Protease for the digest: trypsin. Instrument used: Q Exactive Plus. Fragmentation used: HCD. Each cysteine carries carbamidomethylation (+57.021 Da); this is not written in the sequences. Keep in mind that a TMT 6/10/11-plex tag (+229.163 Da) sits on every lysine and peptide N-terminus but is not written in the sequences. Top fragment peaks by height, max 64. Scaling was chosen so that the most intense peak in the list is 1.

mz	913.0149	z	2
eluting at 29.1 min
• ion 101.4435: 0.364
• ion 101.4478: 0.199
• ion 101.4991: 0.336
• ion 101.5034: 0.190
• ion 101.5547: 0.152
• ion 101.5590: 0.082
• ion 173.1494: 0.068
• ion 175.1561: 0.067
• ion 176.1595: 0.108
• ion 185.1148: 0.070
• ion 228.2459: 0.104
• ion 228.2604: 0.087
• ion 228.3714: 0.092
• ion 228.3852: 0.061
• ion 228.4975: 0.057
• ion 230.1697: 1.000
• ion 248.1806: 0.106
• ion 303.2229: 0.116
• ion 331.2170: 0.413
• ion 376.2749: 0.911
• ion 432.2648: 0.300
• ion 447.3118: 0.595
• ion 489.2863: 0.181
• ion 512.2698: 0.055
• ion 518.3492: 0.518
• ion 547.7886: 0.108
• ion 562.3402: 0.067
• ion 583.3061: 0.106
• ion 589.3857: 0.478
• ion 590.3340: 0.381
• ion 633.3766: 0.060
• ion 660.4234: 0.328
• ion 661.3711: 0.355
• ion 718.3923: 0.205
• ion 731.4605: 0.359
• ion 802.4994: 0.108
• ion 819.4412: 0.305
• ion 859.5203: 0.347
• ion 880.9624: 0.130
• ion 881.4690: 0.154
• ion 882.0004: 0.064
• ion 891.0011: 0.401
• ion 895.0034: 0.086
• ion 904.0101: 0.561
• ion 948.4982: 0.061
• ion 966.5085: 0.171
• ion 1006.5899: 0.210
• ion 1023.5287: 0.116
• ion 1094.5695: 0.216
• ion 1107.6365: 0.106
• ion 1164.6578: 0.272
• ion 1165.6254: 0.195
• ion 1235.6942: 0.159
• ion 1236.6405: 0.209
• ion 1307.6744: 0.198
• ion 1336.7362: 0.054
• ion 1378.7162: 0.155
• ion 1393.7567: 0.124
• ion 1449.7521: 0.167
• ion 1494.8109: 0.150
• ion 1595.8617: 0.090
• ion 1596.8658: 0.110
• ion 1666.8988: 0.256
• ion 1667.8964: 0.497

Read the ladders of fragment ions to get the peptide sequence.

The 2+ precursor at m/z 913.0149 corresponds to a neutral mass of 1824.015 Da.

y series from the C-terminal end, starting value H2O + H+ (19.018):
y1 376.2749: +357.2571 = K(+229.16)
y2 447.3118: +71.0369 = A
y3 518.3492: +71.0374 = A
y4 589.3857: +71.0365 = A
y5 660.4234: +71.0377 = A
y6 731.4605: +71.0371 = A
y7 802.4994: +71.0389 = A
y8 859.5203: +57.0209 = G
y9 1006.5899: +147.0696 = F
y10 1107.6365: +101.0466 = T
y11 1164.6578: +57.0213 = G
y12 1235.6942: +71.0364 = A
y13 1336.7362: +101.0420 = T
y14 1393.7567: +57.0205 = G
y15 1494.8109: +101.0542 = T
From the final y ion to the full peptide (MH+): 330.21 = T with the terminal +229.16

b ladder as read from the N-terminus, with a proton (1.007) as the base:
b1 331.2170: +330.2097 = T with the terminal +229.16
b2 432.2648: +101.0478 = T
b3 489.2863: +57.0215 = G
b4 590.3340: +101.0477 = T
b5 661.3711: +71.0371 = A
b6 718.3923: +57.0212 = G
b7 819.4412: +101.0489 = T
b8 966.5085: +147.0673 = F
b9 1023.5287: +57.0202 = G
b10 1094.5695: +71.0408 = A
b12 1236.6405: +142.0710 = a gap consistent with A + A
b13 1307.6744: +71.0339 = A
b14 1378.7162: +71.0418 = A
b15 1449.7521: +71.0359 = A
What is left from the last b ion to MH+ less water: 357.26 = K(+229.16)

So the match is TTGTAGTFGAAAAAAK, and its mass works out to 1824.015 Da.

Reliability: 0.99
Peak labels:
intact tag: 230.1697
a1: 303.2229
b1: 331.2170
y1: 376.2749
b2: 432.2648
y2: 447.3118
b3: 489.2863
y3: 518.3492
a4: 562.3402
y4: 589.3857
b4: 590.3340
a5: 633.3766
y5: 660.4234
b5: 661.3711
b6: 718.3923
y6: 731.4605
y7: 802.4994
b7: 819.4412
y8: 859.5203
parent-18(2+): 904.0101
b8-18: 948.4982
b8: 966.5085
y9: 1006.5899
b9: 1023.5287
b10: 1094.5695
y10: 1107.6365
y11: 1164.6578
y12: 1235.6942
b12: 1236.6405
b13: 1307.6744
y13: 1336.7362
b14: 1378.7162
y14: 1393.7567
b15: 1449.7521
y15: 1494.8109